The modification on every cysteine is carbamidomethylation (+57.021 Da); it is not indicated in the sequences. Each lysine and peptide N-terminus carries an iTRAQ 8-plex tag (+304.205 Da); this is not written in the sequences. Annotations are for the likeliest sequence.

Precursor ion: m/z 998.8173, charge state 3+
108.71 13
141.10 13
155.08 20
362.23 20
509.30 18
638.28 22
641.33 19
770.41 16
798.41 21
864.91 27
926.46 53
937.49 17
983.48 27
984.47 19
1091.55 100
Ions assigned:
641.33 y7
937.49 y11
1091.55 y13 +PG
864.91 y20(2+)
362.23 b1 +G
509.30 b2 +F
798.41 b5 +TGM
926.46 b6 +Q
983.48 b7 +G
770.41 a5
155.08 int(GP)
Candidate peptides:
1. GFTGMQGP(ox)P(ox)GPP(ox)GPSGEPGPAGASGPAGPR - doubtful
2. GFTGMQGPP(ox)GP(ox)P(ox)GPSGEPGPAGASGPAGPR - doubtful
3. GFTGMQGPP(ox)GPP(ox)GP(ox)SGEPGPAGASGPAGPR - doubtful

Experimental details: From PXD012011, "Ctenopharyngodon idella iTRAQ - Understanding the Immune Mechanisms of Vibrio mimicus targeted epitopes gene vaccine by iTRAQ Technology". The sample originates from Ctenopharyngodon idella. Protease for the digest: trypsin. Mass spectrometer used: Q Exactive.